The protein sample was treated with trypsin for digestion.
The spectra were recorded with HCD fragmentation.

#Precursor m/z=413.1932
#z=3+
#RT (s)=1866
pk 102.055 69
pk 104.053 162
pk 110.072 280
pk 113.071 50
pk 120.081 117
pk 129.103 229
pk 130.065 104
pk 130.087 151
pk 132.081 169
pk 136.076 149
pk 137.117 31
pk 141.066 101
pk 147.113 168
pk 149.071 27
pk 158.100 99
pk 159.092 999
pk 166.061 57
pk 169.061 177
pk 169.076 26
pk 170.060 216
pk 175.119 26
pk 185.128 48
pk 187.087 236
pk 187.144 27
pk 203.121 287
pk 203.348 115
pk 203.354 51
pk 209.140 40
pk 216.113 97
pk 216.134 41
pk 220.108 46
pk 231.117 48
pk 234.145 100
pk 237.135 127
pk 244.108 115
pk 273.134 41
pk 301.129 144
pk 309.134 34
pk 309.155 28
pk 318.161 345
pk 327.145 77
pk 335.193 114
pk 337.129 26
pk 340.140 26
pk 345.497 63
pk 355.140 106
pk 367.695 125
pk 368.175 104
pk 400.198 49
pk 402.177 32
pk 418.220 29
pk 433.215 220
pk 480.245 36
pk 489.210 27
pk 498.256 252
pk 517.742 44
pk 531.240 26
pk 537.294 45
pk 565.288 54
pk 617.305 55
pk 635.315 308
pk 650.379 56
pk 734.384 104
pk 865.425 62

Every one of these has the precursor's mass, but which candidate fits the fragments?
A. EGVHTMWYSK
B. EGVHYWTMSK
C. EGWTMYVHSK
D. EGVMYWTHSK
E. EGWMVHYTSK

EGWMVHYTSK, labeled E.

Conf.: 0.99
Annotation: y5^2 at 318.16; y5 at 635.32; MV-CO internal at 203.12; imm. H at 110.07; y4 at 498.26; y1-H2O at 129.10; y7^2 at 433.22; b2-H2O at 169.06; y1 at 147.11; imm. M at 104.05; y1-NH3 at 130.09; imm. Y at 136.08; HY internal at 301.13; VH internal at 237.14; y6^2 at 367.70; GW internal at 244.11; y3 at 335.19; b3-H2O at 355.14; y6 at 734.38; MVH internal at 368.18; y2 at 234.15; GW-CO internal at 216.11; a1 at 102.06; y7 at 865.43; y5-H2O at 617.31; VHY internal at 400.20; MV internal at 231.12; y8-NH3^2 at 517.74; HY-CO internal at 273.13; y2-H2O at 216.13; VH-CO internal at 209.14; y4-H2O at 480.25; HYT internal at 402.18; y5-H2O^2 at 309.16; HYTS internal at 489.21; MVHY internal at 531.24